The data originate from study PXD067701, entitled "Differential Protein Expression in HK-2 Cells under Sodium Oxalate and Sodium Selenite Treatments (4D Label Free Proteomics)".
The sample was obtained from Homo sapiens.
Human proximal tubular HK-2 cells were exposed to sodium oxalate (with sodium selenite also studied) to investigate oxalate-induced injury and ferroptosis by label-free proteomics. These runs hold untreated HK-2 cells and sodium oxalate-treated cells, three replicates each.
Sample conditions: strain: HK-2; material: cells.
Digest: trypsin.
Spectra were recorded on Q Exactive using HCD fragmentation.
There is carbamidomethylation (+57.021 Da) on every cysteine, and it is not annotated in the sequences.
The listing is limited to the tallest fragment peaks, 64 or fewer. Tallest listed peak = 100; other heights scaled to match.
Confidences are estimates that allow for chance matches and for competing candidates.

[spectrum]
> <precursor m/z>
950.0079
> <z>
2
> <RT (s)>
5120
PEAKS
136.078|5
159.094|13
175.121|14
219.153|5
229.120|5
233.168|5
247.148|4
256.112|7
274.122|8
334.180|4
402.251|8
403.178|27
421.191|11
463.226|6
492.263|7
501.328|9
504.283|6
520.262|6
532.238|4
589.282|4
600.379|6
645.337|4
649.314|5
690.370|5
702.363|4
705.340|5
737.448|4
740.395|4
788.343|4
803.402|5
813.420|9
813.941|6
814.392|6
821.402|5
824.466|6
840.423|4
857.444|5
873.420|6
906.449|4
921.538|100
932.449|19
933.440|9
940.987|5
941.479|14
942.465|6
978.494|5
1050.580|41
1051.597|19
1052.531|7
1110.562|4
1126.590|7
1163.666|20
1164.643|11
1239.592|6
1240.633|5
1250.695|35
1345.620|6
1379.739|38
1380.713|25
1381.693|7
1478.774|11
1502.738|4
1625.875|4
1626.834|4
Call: WSFVESLEPSHVVQVR (99%)
Mods: none | Calculated mass: 1897.9686 Da | Mass error: +17.2 ppm | Share of listed intensity explained: 64% | Source protein: Large ribosomal subunit protein mL45 (MRPL45, Q9BRJ2) | Protein positions: 183-198 | Taxon: Homo sapiens | Stretches of unproven order: W1-S2
Ions assigned: 159.09: immonium W | 175.12: y1+ | 219.15: FV-CO internal | 229.12: VE internal | 247.15: FV internal | 256.11: b2-H2O+ | 274.12: b2+ | 334.18: SFV internal | 402.25: y3+ | 403.18: b3-H2O+ | 421.19: b3+ | 463.23: SFVE internal | 492.26: a4+ | 501.33: y4+ | 520.26: b4+ | 600.38: y5+ | 649.31: b5+ | 690.37: y12++ | 737.45: y6+ | 813.42: b14++ | 824.47: y7+ | 921.54: y8+ | 940.99: prec-H2O++ | 941.48: prec-NH3++ | 1050.58: y9+ | 1163.67: y10+ | 1250.70: y11+ | 1379.74: y12+ | 1625.88: y14+